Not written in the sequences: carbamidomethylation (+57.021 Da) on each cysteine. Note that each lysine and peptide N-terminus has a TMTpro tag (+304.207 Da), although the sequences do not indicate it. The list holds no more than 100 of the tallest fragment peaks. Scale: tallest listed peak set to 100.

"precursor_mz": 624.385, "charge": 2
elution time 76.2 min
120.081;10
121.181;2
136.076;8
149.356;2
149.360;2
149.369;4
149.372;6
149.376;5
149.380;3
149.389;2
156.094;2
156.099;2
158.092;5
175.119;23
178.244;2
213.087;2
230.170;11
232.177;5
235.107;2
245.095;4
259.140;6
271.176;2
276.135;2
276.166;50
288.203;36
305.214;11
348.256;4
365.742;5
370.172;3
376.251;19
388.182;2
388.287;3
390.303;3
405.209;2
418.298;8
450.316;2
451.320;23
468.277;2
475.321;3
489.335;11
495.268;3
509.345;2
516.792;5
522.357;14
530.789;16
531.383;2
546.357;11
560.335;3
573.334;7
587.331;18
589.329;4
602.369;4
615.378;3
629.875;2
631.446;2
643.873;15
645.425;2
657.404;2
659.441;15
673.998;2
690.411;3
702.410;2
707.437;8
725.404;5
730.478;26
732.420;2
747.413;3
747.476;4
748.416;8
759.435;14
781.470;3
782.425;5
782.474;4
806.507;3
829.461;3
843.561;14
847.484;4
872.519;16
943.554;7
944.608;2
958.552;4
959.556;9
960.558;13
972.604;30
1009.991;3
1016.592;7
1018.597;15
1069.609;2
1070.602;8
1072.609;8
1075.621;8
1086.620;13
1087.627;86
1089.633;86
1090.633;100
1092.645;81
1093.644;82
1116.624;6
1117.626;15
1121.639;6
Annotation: y1 (175.119); y2 (276.166); y3 (405.209); y5 (589.329); y6 (702.410); y7 (759.435); y8 (872.519); b1 (376.251); b2 (489.335); b3 (546.357); b4 (659.441); b5 (730.478); b6 (843.561); b7 (972.604); y1-NH3 (158.092); y2-NH3 (259.140); y3-NH3 (388.182); a1 (348.256); a4 (631.446); a7 (944.608); p-H2O 2+ (615.378); cleaved tag (305.214)
Proposed peptide: AIGIALETR
Confidence: 99%
Modified residues: only the fixed ones
Molecular formula: C49[13C]7H99N13[15N]2O16
Matched intensity: 24%
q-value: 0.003
Source protein: 26S proteasome non-ATPase regulatory subunit 1 (PSMD1, Q99460)
Protein's organism: Homo sapiens
Termini: one end was not made by the enzyme
Order not fixed by the main ion series: none

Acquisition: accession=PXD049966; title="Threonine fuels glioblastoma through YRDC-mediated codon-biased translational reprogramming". Sample organism: Homo sapiens. Experimental condition: strain: GSC456; material: glioblastoma stem cells; health: glioblastoma; fraction: 04. Digest: trypsin. The instrument in this experiment was Orbitrap Fusion Lumos; ions were fragmented by HCD.